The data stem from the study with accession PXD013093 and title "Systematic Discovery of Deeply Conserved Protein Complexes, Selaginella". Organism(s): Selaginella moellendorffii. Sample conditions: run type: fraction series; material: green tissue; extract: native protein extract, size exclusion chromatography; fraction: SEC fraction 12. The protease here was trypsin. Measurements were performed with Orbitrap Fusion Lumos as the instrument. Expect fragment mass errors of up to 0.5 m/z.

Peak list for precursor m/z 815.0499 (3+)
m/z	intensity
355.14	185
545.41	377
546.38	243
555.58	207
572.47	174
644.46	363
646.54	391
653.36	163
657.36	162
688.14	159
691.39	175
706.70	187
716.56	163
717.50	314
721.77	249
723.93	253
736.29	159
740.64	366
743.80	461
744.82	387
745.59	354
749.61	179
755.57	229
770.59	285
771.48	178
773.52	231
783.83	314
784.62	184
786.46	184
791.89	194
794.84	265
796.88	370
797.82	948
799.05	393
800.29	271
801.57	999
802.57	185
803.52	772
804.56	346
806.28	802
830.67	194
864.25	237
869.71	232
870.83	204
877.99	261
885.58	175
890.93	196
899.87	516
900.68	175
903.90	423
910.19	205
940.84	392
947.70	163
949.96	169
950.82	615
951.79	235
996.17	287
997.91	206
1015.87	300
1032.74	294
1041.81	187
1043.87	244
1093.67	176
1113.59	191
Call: YVDFFEPNTQAVEWATPWSR, highly likely
Monoisotopic mass: 2442.1281 Da
Intensity explained: 25%
From protein: Chlorophyll a-b binding protein, chloroplastic (Lhcb6-1, D8SRZ1)
Protein's organism: Selaginella moellendorffii
Stretches of unproven order: Y1-E6, P7-N8, Q10-V12, P17-R20
Peaks accounted for: 545.41: y4, 646.54: y5, 717.50: y6, 903.90: y7, 1032.74: y8, 716.56: y12^2+, 801.57: b6, 1113.59: b9, 706.70: b12^2+, 864.25: b14^2+, 899.87: b15^2+, 885.58: y7-H2O, 773.52: y13^2+ or a6, 802.57: b6 13C